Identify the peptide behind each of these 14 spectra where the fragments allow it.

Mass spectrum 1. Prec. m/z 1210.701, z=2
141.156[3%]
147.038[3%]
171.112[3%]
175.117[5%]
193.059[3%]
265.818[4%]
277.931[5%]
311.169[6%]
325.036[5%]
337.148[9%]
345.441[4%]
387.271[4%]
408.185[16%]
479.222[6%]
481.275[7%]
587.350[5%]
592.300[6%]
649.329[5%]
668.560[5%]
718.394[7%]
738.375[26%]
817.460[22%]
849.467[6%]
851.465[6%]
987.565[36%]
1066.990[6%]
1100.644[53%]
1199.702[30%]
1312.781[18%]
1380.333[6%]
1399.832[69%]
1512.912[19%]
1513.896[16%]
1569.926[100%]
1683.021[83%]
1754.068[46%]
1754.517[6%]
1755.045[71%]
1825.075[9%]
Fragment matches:
171.112  IG internal
175.117  y1
311.169  PAAA internal
387.271  y3
481.275  PAAAIG internal
587.350  y5
649.329  b7-H2O
718.394  y6
738.375  b8
817.460  y7
851.465  b9
987.565  y9
1100.644  y10
1199.702  y11
1312.781  y12
1399.832  y13
1512.912  y14
1569.926  y15
1683.021  y16
1754.068  y17
1825.075  y18
Peptide candidates: {"LEQGPAAAIGLSLVIGIVMAEVLR": "very high, 99%"}
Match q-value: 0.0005
Protein match: Bifunctional ligase/repressor BirA (birA, P06709)
Organism: Escherichia coli

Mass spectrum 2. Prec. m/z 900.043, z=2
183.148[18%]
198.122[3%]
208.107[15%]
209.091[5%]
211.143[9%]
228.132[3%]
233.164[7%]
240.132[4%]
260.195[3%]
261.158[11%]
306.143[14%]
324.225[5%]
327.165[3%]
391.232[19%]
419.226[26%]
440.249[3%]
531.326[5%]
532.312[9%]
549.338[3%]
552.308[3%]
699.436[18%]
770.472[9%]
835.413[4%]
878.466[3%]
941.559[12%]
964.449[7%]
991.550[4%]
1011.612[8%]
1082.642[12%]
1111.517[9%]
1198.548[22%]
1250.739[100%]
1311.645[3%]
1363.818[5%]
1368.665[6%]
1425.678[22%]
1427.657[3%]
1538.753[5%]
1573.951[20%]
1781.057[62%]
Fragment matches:
183.148  PL-CO internal
198.122  a2
208.107  b2-H2O
209.091  b2-NH3
211.143  PL internal
240.132  PAA internal
260.195  y2
306.143  b3-NH3
324.225  PLL internal
327.165  PTQ internal
419.226  b4-NH3
440.249  PTQI internal
531.326  b5-H2O
532.312  b5-NH3
549.338  b5
552.308  PAALQA internal
699.436  y6
770.472  y7
1011.612  y9
1082.642  y10
1250.739  y12
1363.818  y13
1573.951  y15
Peptide candidates: {"QPPLLPAALQAPTQILK": "very high, 99%"}
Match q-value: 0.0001
Protein match: Leucine-rich repeat and WD repeat-containing protein 1 (LRWD1, Q9UFC0)
Organism: Homo sapiens

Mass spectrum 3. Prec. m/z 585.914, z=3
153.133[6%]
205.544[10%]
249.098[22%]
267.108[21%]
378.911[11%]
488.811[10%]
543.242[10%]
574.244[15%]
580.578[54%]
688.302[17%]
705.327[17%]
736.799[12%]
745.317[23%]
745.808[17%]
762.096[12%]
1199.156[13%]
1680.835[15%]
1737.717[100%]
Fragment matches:
249.098  b2-H2O
267.108  b2
688.302  y7-NH3
705.327  y7
736.799  y15-NH3²⁺
745.317  y15²⁺
Peptide candidates: {"EHDSAEGSHTSGQSNGR": "low, 60%"}

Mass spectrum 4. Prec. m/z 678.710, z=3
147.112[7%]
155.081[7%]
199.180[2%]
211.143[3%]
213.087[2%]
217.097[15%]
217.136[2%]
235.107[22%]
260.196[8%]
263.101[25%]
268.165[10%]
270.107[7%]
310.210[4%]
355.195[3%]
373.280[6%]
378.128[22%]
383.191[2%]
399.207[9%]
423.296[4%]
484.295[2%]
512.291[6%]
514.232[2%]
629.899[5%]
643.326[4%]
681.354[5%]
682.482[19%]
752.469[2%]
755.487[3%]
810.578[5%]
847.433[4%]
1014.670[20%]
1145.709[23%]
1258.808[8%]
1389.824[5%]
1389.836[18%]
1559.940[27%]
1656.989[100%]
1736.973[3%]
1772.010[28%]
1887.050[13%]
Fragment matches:
147.112  y1
155.081  PG internal
211.143  PL internal
213.087  DP internal
235.107  a2
260.196  y2
263.101  b2
268.165  PGL internal
270.107  DPG internal
310.210  PLV internal
373.280  y3
378.128  b3
383.191  DPGL internal
399.207  PGLM internal
423.296  PLVL internal
512.291  PGLML internal
629.899  y11²⁺
643.326  PGLMLM internal
682.482  y6
810.578  y7
1014.670  y9
1145.709  y10
1389.836  y12
1559.940  y14
1656.989  y15
1772.010  y16
1887.050  y17
Peptide candidates: {"FDDPGLMLMGFKPLVLLK": "very high, 99%"}
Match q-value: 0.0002
Protein match: X-ray repair cross-complementing protein 6 (XRCC6, P12956)
Organism: Homo sapiens

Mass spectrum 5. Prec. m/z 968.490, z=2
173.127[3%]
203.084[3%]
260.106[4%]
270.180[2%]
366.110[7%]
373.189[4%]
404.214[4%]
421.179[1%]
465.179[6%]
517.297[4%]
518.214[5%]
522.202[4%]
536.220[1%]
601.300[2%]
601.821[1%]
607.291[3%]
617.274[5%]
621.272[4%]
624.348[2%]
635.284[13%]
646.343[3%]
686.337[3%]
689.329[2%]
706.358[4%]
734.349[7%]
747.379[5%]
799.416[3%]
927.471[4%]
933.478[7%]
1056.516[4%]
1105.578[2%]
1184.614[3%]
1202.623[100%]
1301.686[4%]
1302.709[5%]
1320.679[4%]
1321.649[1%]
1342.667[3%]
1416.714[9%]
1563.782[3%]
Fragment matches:
203.084  VC internal
260.106  GVC internal
270.180  b3
366.110  CFD internal
373.189  b4
404.214  y3
465.179  VCFD internal
517.297  y4
601.821  y11²⁺
607.291  a6
617.274  b6-H2O
635.284  b6
646.343  y5
706.358  a7
734.349  b7
747.379  y6
933.478  y8
1105.578  y10
1184.614  y11-H2O
1202.623  y11
1301.686  y12
1416.714  y13
1563.782  y14
Peptide candidates: {"LGVCFDVPTASVTEIQEK": "very high, 99%"}
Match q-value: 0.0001
Protein match: Nucleolar RNA helicase 2 (DDX21, Q9NR30)
Organism: Homo sapiens

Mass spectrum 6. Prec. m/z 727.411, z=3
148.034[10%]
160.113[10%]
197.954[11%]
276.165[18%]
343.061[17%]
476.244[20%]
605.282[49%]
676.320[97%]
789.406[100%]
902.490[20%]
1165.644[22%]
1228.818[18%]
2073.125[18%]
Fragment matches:
276.165  y2
476.244  y4
605.282  y5
676.320  y6
789.406  y7
902.490  y8
1165.644  b11
Peptide candidates: {"VQGPELISLVELILAEAETR": "high, 90%"}
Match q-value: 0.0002
Protein match: Integrator complex subunit 1 (INTS1, Q8N201)
Organism: Homo sapiens

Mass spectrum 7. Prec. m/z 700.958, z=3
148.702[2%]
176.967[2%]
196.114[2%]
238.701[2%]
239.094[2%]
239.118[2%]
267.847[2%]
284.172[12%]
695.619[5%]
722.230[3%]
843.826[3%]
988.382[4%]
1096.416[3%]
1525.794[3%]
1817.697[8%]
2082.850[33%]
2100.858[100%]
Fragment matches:
284.172  y2
1817.697  b16
2100.858  parent
Peptide candidates: {"KDDSHSAEDSEDEKEDHK": "low, 60%"}

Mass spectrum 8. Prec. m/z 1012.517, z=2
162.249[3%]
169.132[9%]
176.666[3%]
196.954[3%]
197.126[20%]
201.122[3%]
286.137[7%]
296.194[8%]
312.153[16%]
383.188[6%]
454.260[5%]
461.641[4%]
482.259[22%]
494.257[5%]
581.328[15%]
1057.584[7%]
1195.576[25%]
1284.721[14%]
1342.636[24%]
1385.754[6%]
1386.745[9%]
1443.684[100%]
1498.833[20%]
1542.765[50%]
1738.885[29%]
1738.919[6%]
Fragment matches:
169.132  PV-CO internal
197.126  PV internal
201.122  VT internal
286.137  b3
296.194  PVV internal
312.153  DPV internal
383.188  b4
454.260  a5
482.259  b5
581.328  b6
1195.576  y11
1342.636  y12
1443.684  y13
1542.765  y14
1738.885  y16
Peptide candidates: {"VADPVVTFCETVVETSSLK": "high, 90%"}
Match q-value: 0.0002
Protein match: 116 kDa U5 small nuclear ribonucleoprotein component (EFTUD2, Q15029)
Organism: Homo sapiens

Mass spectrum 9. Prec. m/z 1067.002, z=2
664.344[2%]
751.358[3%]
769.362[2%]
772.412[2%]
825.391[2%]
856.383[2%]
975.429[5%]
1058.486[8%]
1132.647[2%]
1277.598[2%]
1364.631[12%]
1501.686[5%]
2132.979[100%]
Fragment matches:
751.358  b13²⁺
856.383  y8
1058.486  parent-NH3²⁺
1277.598  b11
1501.686  b13
Peptide candidates: {"FGKPDKMDVRCHSDAEAAR": "low, 60%"}

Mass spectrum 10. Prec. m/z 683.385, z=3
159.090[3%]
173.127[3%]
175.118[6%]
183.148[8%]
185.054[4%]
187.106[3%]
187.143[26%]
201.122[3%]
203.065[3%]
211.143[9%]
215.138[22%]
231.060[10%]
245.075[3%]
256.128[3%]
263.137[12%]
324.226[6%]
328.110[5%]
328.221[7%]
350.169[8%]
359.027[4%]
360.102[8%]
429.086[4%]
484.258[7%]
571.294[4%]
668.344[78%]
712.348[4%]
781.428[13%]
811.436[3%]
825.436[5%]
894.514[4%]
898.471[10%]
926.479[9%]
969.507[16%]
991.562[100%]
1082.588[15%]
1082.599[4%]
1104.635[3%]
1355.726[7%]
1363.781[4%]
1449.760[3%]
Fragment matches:
173.127  TV-CO internal
175.118  y1
183.148  IP-CO internal
187.143  a2
201.122  TV internal
211.143  IP internal
215.138  b2
245.075  DE internal
256.128  PAS internal
324.226  IPL internal
328.221  b3
571.294  y5
668.344  y6
781.428  y7
825.436  y15²⁺
894.514  y8
926.479  b9-H2O
991.562  y9
1449.760  y13
Peptide candidates: {"TLLATVDETIPLLPASTHR": "very high, 99%"}
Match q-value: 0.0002
Protein match: Focal adhesion kinase 1 (PTK2, Q05397)
Organism: Homo sapiens

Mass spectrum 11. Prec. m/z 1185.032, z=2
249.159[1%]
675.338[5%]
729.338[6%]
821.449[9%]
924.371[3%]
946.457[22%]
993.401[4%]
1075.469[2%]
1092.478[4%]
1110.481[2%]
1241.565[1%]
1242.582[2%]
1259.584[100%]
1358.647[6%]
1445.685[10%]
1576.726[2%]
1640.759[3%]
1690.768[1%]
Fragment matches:
249.159  a2
675.338  y6
924.371  b8
946.457  y9
993.401  b9-H2O
1110.481  b10
1241.565  y12-H2O
1259.584  y12
1358.647  y13
1445.685  y14
1576.726  y15
1690.768  y16
Peptide candidates: {"YLAEDSNMSVPSEPSSPQSSTR": "high, 90%"}
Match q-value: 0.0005
Protein match: Serine/threonine-protein kinase PRP4 homolog (PRP4K, Q13523)
Organism: Homo sapiens

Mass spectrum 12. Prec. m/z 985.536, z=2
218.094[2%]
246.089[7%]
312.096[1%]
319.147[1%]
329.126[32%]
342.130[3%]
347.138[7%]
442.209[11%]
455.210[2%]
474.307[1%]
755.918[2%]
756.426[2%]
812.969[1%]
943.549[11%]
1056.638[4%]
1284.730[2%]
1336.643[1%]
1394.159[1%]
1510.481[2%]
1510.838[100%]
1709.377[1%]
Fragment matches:
218.094  a2
246.089  b2
319.147  a3
329.126  b3-H2O
342.130  PED internal
347.138  b3
442.209  b4-H2O
455.210  IPED internal
474.307  y4
755.918  y14²⁺
756.426  y14²⁺ M+1
943.549  y9
1056.638  y10
1284.730  y12
1510.838  y14
Peptide candidates: {"NMTIPEDILGEIAVSIVR": "high, 90%"}
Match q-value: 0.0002
Protein match: Dual specificity mitogen-activated protein kinase kinase 3 (MAP2K3, P46734)
Organism: Homo sapiens

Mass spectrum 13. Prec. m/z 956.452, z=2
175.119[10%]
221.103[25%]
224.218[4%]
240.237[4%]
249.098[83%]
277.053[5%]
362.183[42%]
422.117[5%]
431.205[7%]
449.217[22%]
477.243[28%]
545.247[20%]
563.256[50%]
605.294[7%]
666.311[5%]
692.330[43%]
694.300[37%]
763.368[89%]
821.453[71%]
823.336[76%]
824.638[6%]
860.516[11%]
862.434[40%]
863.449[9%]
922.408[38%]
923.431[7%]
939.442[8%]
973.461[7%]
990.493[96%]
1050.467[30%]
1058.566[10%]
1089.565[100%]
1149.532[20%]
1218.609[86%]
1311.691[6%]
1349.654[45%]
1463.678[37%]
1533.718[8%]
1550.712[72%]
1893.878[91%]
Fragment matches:
175.119  y1
221.103  a2
249.098  b2
362.183  b3
431.205  b4-H2O
449.217  b4
477.243  y4
545.247  b5-H2O
563.256  b5
605.294  y5
666.311  y12-H2O²⁺
692.330  y6
694.300  b6
763.368  y7
823.336  b7
862.434  y8
922.408  b8
973.461  y9-NH3
990.493  y9
1050.467  b9
1089.565  y10
1149.532  b10
1218.609  y11
1349.654  y12
1463.678  y13
1533.718  y14-NH3
1550.712  y14
Peptide candidates: {"[Gln->pyro-Glu]-QHLSNMEVQVASQSSQR": "very high, 99%"}
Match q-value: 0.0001
Protein match: Nucleoprotein TPR (TPR, P12270)
Organism: Homo sapiens

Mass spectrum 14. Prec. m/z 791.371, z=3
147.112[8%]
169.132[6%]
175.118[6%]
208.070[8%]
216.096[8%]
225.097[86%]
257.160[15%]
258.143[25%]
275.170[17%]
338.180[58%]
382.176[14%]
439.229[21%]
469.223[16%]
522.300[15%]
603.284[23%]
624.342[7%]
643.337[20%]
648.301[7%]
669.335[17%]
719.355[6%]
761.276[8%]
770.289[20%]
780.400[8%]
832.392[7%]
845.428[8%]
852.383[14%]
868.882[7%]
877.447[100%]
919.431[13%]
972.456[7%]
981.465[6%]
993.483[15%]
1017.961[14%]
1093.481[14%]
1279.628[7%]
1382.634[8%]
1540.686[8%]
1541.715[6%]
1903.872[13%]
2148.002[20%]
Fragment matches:
147.112  y1
225.097  b2
257.160  y2-H2O
258.143  y2-NH3
275.170  y2
338.180  b3
439.229  y8²⁺
469.223  b4
603.284  PHGPVD internal
643.337  y6
669.335  b6
780.400  y7
832.392  b7
852.383  y16²⁺
877.447  y8
919.431  b8
972.456  b9-H2O
1017.961  y19²⁺
1093.481  b10
1279.628  y12
1382.634  y13
1540.686  y15
1903.872  y18
2148.002  y20
Peptide candidates: {"SHLMSLYSACSSEVPHGPVDQK": "very high, 99%"}
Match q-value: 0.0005
Protein match: BAG family molecular chaperone regulator 2 (BAG2, O95816)
Organism: Homo sapiens

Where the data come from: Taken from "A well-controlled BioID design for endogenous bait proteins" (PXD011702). Organism: Homo sapiens. The study develops a BioID proximity-labelling design for endogenous p53 in which a T2A-BirA* module is knocked into the TP53 locus and a base editor converts T2A cleavage into a p53-BirA* fusion, giving isogenic control and bait populations. Endogenous-design samples are compared with forced overexpression of p53-BirA* and parental controls by label-free quantification after doxorubicin treatment, in biological triplicate. HCT116 cells, doxorubicin 1 µM and biotin 50 µM for 24 h, RIPA lysis, streptavidin bead enrichment of biotinylated proteins, on-bead trypsin digestion, label-free LC-MS/MS on Q Exactive (HCD). The protein sample was treated with trypsin for digestion. Which instrument? Q Exactive. Peaks come from MaxQuant's processed lists, in which most multiply charged fragments are given as 1+.